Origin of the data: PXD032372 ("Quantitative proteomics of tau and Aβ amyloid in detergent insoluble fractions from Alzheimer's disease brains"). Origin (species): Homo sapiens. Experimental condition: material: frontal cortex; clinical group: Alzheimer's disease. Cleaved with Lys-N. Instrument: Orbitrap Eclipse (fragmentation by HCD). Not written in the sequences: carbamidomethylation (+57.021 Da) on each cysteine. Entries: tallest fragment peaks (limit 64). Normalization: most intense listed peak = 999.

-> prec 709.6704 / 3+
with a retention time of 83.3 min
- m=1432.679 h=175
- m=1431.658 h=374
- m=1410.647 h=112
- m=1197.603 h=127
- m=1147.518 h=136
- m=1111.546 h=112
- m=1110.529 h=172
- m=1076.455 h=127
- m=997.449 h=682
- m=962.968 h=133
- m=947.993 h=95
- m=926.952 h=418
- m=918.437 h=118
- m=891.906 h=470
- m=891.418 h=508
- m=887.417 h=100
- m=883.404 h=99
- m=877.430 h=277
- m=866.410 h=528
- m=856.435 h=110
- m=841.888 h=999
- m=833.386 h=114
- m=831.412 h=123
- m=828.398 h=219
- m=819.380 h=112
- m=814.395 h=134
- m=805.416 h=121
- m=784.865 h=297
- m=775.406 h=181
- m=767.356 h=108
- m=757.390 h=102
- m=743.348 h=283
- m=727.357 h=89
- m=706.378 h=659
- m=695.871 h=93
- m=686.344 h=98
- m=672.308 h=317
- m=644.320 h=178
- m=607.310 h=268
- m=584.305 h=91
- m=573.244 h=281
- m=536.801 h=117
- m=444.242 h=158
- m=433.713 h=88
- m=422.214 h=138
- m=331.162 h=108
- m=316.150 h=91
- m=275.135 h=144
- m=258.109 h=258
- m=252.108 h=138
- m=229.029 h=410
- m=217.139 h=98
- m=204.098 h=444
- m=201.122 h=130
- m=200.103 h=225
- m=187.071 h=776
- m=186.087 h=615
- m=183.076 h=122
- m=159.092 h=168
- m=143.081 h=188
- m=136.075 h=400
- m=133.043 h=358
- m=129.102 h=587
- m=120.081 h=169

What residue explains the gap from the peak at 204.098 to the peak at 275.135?
Gap 71.037: alanine (A), residue mass 71.037.

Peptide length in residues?
Peptide length = 19 residues.

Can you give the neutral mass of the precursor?
Applying (m/z − 1.00728) × 3 yields 2125.989 Da.

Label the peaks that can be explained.
133.043 (immonium C(cam)); 136.075 (immonium Y); 143.081 (internal AA); 186.087 (y2-H2O); 187.071 (y2-NH3); 200.103 (internal AQ); 201.122 (internal IS); 204.098 (y2); 252.108 (internal HN); 258.109 (y3-NH3); 275.135 (y3); 316.150 (internal SDI); 331.162 (b3); 422.214 (internal AHNV); 433.713 (b7(2+)); 444.242 (b4); 607.310 (b5); 672.308 (b11-NH3(2+)); 706.378 (b6); 784.865 (b13(2+)); 833.386 (b14-NH3(2+)); 841.888 (b14(2+)); 866.410 (b7); 891.418 (b15(2+)); 918.437 (b16-NH3(2+)); 926.952 (b16(2+)); 997.449 (b8); 1110.529 (b9); 1431.658 (b12)

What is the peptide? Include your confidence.
1. KSDIYVCMISYAHNVAAQG 99%

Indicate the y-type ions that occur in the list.
y2 and y3.